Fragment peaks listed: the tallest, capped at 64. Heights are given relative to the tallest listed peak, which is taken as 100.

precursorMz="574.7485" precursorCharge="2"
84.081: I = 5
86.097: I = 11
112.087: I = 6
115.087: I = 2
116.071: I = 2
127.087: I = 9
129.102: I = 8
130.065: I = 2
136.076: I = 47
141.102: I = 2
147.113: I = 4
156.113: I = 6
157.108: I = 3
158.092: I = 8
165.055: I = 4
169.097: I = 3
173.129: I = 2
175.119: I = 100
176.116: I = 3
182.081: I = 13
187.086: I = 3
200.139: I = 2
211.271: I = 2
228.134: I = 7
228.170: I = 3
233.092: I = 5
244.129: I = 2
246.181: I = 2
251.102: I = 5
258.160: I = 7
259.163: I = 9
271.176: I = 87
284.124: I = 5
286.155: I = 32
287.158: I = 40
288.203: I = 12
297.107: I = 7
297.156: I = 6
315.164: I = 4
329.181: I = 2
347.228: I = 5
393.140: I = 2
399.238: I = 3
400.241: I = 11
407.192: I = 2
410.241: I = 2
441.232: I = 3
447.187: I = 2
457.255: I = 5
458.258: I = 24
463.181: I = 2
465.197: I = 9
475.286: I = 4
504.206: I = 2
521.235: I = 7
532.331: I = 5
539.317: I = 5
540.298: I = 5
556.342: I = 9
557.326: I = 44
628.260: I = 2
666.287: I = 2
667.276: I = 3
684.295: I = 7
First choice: YNDKYPADY - likely
Precursor neutral mass: 1147.482 Da
Annotation:
- 182.081: y1
- 297.107: y2
- 465.197: y4
- 628.260: y5
- 393.140: b3
- 521.235: b4
- 684.295: b5
- 447.187: y4-H2O
- 504.206: b4-NH3
- 666.287: b5-H2O
- 667.276: b5-NH3
- 84.081: imm. K-NH3
- 136.076: imm. Y

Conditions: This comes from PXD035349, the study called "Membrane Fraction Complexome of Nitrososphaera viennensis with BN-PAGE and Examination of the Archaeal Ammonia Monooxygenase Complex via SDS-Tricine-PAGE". Taxon: Nitrososphaera viennensis EN76. Sample details: strain: EN76; material: membrane fraction; medium: freshwater medium with ammonium chloride and pyruvate; setting: continuous bioreactor culture; extract: n-dodecyl-beta-D-maltoside solubilised membrane proteins, gel bands. Proteins were cut into peptides with trypsin. The measurements were made on Q Exactive HF. Fragment m/z values are singly charged equivalents where a charge could be assigned, and as recorded otherwise.